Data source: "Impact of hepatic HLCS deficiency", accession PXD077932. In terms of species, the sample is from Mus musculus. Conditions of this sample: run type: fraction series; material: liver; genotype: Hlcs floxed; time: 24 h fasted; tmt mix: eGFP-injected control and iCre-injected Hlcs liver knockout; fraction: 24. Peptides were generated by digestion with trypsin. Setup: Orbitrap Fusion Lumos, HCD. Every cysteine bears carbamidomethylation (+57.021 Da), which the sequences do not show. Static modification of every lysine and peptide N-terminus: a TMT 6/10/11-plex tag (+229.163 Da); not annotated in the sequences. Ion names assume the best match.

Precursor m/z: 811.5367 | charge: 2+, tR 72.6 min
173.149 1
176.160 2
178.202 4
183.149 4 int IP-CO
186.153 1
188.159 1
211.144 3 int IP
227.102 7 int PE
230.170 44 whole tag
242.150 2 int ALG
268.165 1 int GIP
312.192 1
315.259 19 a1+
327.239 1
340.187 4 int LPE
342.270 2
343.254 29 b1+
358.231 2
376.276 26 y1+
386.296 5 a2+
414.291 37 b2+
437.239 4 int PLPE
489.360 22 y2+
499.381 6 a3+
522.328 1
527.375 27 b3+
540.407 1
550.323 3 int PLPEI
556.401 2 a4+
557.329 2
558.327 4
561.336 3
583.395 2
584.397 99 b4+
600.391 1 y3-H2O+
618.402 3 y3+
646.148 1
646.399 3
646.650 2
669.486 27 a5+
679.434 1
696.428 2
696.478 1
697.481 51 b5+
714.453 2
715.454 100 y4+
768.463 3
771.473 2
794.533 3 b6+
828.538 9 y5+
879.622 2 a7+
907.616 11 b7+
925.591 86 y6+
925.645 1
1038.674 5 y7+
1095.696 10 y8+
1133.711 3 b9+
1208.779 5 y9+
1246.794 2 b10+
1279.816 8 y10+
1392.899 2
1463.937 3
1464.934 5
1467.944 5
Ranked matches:
1. IALGIPLPEIK (prob. 0.99)
Modifications: only the fixed ones; Molecular formula: C72[13C]8H138N14[15N]2O18; Monoisotopic mass: 1621.0584 Da; Precursor error: +0.3 ppm; Protein match: Carbamoyl-phosphate synthase [ammonia], mitochondrial (Cps1, Q8C196); Protein positions: 741-751; Measured neutral mass: 1621.059 Da; Residues the ladder does not order: none